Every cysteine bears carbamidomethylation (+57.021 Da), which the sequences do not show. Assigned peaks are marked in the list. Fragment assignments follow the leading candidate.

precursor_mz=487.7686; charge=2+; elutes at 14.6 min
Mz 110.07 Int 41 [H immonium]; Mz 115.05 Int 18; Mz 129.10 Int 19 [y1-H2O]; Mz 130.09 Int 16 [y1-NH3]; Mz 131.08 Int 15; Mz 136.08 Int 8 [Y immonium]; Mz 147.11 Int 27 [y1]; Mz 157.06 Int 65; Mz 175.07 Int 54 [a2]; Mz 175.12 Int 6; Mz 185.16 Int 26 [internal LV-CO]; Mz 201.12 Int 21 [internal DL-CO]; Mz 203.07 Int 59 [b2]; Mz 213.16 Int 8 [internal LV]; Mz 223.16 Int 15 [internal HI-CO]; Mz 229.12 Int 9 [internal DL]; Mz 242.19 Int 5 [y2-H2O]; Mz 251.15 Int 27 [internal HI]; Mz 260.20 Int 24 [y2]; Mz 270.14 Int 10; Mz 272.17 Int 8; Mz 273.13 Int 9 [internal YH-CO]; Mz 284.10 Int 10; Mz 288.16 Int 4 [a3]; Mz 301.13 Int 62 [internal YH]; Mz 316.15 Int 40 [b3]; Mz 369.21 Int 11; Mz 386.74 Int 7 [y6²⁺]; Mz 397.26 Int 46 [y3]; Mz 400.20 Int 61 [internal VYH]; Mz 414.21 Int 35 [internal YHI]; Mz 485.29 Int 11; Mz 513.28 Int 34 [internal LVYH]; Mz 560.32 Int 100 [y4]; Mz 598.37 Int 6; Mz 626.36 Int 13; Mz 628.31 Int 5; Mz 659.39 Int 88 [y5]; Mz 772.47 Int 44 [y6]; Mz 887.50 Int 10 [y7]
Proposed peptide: SDLVYHIK, probability 99%
Chemical formula: C45H71N11O13; Monoisotopic mass: 973.5233 Da; Precursor mass error: -0.7 ppm; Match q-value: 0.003; Organism: Saccharomyces cerevisiae; Measured neutral mass: 973.523 Da; Peptide ends: one end was not made by the enzyme

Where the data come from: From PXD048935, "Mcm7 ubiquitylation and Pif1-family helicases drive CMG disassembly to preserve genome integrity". organism=Saccharomyces cerevisiae. Sample conditions: strain: W303 background; material: cell extract immunoprecipitate; time: mid S-phase; extract: IgG immunoprecipitation, gel lane cut into 40 slices. Protein digestion was performed with trypsin. Source instrument: Orbitrap Exploris 480.